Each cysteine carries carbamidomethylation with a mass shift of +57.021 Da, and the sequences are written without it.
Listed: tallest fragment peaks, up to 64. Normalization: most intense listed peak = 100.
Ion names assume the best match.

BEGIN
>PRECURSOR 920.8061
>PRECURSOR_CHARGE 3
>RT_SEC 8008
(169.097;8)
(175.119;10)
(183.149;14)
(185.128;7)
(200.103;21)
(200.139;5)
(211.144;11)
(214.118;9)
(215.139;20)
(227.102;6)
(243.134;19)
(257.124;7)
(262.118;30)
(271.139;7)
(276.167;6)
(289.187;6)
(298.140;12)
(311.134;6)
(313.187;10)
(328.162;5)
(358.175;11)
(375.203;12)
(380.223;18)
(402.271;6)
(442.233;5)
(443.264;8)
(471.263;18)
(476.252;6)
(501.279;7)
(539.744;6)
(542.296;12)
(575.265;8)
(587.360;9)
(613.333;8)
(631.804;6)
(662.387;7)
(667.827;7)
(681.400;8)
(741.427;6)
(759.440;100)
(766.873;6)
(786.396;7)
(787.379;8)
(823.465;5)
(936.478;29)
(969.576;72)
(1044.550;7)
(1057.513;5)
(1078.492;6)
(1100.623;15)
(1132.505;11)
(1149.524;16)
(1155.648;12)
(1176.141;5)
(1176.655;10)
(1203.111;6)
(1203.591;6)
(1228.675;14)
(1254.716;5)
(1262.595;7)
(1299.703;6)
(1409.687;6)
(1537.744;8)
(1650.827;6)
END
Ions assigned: 289.187 y3 +AAK; 402.271 y4 +I; 662.387 y6 +PY; 759.440 y7 +P; 380.223 y7++; 969.576 y9 +PL; 1100.623 y10 +M; 1228.675 y12 +GA; 1299.703 y13 +A; 262.118 b2 +FN; 375.203 b3 +L; 476.252 b4 +T; 1078.492 b10; 1149.524 b11 +A; 1262.595 b12 +L; 200.139 y2-H2O; 542.296 y10-NH3++; 358.175 b3-NH3; 1132.505 b11-NH3; 183.149 PL-CO internal; 185.128 AL internal; 200.103 AQ internal; 211.144 PL internal; 215.139 LT internal; 257.124 QAG internal; 271.139 AQA internal; 313.187 LAQ internal; 328.162 AQAG internal; 471.263 LPPY internal; 613.333 PPYIAA internal; 681.400 PLPPYI internal
Best hit: FNLTGPDFDAALAQAGAMPLPPYIAAK (prob. 0.99)
Modifications: none
Formula: C128H194N30O36S
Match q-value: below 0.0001
Protein match: S-adenosylmethionine:tRNA ribosyltransferase-isomerase (queA, Q5LRA3)
Measured neutral mass: 2759.396 Da
Order not fixed by the main ion series: F1-N2, G5-A10, A13-Q14, G16-A17, P19-L20, P22-Y23, A25-K27

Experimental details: The study's record names Alteromonas macleodii and Ruegeria pomeroyi DSS-3. Conditions of this sample: strain: DSS-3; material: cells; medium: glucose + acetate. The digest was prepared with trypsin. The experiment used Orbitrap Fusion as its mass spectrometer.